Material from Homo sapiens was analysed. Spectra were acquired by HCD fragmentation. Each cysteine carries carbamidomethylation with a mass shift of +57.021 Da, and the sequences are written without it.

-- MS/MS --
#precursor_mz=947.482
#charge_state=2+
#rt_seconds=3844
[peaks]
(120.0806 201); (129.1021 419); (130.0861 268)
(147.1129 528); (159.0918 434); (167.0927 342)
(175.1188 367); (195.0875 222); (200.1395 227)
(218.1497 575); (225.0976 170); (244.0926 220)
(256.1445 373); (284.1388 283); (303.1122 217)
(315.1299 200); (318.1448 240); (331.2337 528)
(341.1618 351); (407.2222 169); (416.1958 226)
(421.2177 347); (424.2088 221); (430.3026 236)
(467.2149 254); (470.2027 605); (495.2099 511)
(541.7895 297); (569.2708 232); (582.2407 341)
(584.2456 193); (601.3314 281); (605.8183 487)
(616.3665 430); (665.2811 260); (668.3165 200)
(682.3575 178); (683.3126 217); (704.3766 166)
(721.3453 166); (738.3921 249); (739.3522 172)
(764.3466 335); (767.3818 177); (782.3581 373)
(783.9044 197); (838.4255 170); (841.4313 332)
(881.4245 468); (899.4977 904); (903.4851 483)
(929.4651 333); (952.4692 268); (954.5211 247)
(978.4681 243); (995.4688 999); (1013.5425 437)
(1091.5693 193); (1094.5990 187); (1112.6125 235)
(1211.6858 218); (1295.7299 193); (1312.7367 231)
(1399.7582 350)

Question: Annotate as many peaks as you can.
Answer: 147.1129: y1+ +K; 218.1497: y2+ +A; 331.2337: y3+ +L; 430.3026: y4+ +V; 616.3665: y6+ +GE; 899.4977: y8+ +PW; 1013.5425: y9+ +N; 1112.6125: y10+ +V; 1211.6858: y11+ +V; 1312.7367: y12+ +T; 1399.7582: y13+ +S; 495.2099: b4+; 582.2407: b5+ +S; 782.3581: b7+ +TV; 881.4245: b8+ +V; 995.4688: b9+ +N; 668.3165: b12++ +PWG; 129.1021: y1-H2O+; 130.0861: y1-NH3+; 200.1395: y2-H2O+; 1094.5990: y10-H2O+; 665.2811: b6-H2O+; 764.3466: b7-H2O+; 467.2149: a4+; 167.0927: int GH-CO; 195.0875: int GH; 225.0976: int HS; 256.1445: int PW-CO; 284.1388: int PW; 341.1618: int PWG; 470.2027: int PWGE; 569.2708: int PWGEV; 682.3575: int PWGEVL; 159.0918: immonium W

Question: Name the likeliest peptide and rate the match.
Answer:
* (carb)-AWGHSTVVNPWGEVLAK (confidence 99%)

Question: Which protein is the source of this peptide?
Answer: Omega-amidase NIT2 (NIT2, Q9NQR4), residues 218 to 234.

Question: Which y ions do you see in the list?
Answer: y1, y2, y3, y4, y6, y8, y9, y10, y11, y12 and y13.